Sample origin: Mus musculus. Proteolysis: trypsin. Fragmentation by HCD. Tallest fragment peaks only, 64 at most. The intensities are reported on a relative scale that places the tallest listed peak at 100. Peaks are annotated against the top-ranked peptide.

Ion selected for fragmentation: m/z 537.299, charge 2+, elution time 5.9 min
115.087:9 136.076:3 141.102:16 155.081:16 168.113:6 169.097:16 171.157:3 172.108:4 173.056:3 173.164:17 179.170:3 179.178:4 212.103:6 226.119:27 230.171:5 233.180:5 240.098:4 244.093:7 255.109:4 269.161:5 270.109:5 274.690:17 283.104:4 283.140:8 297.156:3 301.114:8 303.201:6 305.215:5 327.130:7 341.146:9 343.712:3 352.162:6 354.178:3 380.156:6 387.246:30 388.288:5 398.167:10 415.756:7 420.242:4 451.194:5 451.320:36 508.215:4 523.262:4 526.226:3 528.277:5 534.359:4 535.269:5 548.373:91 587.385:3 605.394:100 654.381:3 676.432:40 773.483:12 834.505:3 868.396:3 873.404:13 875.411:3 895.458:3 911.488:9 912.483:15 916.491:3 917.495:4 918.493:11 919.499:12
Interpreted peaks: 451.32 = y1, 548.37 = y2, 605.39 = y3, 676.43 = y4, 773.48 = y5, 387.25 = y5^2, 415.76 = y6^2, 173.06 = b2, 244.09 = b3, 301.11 = b4, 398.17 = b5, 526.23 = b7, 587.39 = y3-18, 283.10 = b4-18, 380.16 = b5-18, 451.19 = b6-18, 508.22 = b7-18, 141.10 = PA-28 internal, 155.08 = GP internal, 169.10 = PA internal, 226.12 = AGP internal, 283.14 = GPAG internal, 297.16 = AGPA internal, 341.15 = DAGP internal, 305.22 = tag ion
Ranked matches:
1. GDAGPAGPK(tmtpro) (high, 99%)
Calculated mass: 1072.5838 Da; Share of listed intensity explained: 67%; Bonds covered: 7 of 8; Protein: Collagen alpha-1(I) chain (Col1a1, P11087); Species: Mus musculus; Residues whose order the peaks leave open: G1-D2